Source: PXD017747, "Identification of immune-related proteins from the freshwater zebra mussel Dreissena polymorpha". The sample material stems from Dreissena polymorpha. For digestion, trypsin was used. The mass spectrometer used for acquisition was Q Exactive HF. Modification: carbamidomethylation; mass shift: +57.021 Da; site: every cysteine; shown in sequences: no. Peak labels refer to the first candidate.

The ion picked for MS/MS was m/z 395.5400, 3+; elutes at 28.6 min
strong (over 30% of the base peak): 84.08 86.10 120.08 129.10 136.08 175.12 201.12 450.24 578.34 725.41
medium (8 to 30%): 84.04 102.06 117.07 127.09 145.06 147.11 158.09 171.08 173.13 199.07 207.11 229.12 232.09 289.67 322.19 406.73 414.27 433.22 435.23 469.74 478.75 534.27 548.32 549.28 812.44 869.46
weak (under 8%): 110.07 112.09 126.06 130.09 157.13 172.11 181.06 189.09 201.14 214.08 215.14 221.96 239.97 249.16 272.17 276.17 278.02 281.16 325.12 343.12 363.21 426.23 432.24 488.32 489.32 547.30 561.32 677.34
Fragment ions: immonium E-18 at 84.04 | immonium K-17 at 84.08 | immonium E at 102.06 | immonium R-17 at 112.09 | SG-28 internal at 117.07 | immonium F at 120.08 | SG internal at 145.06 | y1-17 at 158.09 | y1 at 175.12 | a2 at 201.12 | SGS-18 internal at 214.08 | b2 at 229.12 | SGS internal at 232.09 | FK internal at 276.17 | y4-17^2 at 281.16 | y4^2 at 289.67 | y2 at 322.19 | y5^2 at 363.21 | y6^2 at 406.73 | y7-18^2 at 426.23 | y3-18 at 432.24 | y3-17 at 433.22 | y7^2 at 435.23 | y3 at 450.24 | y8-18^2 at 469.74 | y8^2 at 478.75 | y9-18^2 at 534.27 | y4-17 at 561.32 | y4 at 578.34 | y5 at 725.41 | y6 at 812.44 | y7 at 869.46
Suggested sequence: VESGSFKQFR (prob. 99%)
Formula: C53H81N15O16
Precursor error: -0.3 ppm
Share of listed intensity explained: 62%
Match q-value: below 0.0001
Protein match: Transgelin (DPMN_103316, A0A9D4H5V8)
Residues: 85-94
Species: Dreissena polymorpha
Measured neutral mass: 1183.598 Da